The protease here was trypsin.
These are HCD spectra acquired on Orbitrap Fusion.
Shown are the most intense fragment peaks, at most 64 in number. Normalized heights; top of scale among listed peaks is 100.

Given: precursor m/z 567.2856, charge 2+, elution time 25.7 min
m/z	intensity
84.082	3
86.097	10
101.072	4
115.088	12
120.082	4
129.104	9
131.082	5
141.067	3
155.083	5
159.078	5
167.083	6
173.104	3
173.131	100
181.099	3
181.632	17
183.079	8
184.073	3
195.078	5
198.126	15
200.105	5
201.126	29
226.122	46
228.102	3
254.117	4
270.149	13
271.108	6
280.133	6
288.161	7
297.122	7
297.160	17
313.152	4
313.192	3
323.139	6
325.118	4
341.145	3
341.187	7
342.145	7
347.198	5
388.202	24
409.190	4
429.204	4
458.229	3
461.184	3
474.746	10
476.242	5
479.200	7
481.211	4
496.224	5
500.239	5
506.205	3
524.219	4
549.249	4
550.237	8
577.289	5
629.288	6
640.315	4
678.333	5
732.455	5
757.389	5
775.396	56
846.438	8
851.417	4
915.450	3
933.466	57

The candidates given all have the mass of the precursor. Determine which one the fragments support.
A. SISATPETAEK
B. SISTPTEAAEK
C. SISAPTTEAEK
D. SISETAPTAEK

C

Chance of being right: 99%
Fragment annotation:
- 84.082: imm(K-NH3)
- 86.097: imm(L/I)
- 129.104: y1-H2O
- 131.082: internal SA-CO
- 141.067: internal SA-H2O
- 159.078: internal SA
- 173.131: a2
- 201.126: b2
- 270.149: b3-H2O
- 288.161: b3
- 341.187: b4-H2O
- 347.198: y3
- 388.202: y7++
- 429.204: internal PTTE
- 458.229: y4-H2O
- 476.242: y4
- 500.239: internal PTTEA
- 577.289: y5
- 629.288: internal PTTEAE
- 678.333: y6
- 757.389: y7-H2O
- 775.396: y7
- 846.438: y8
- 915.450: y9-H2O
- 933.466: y9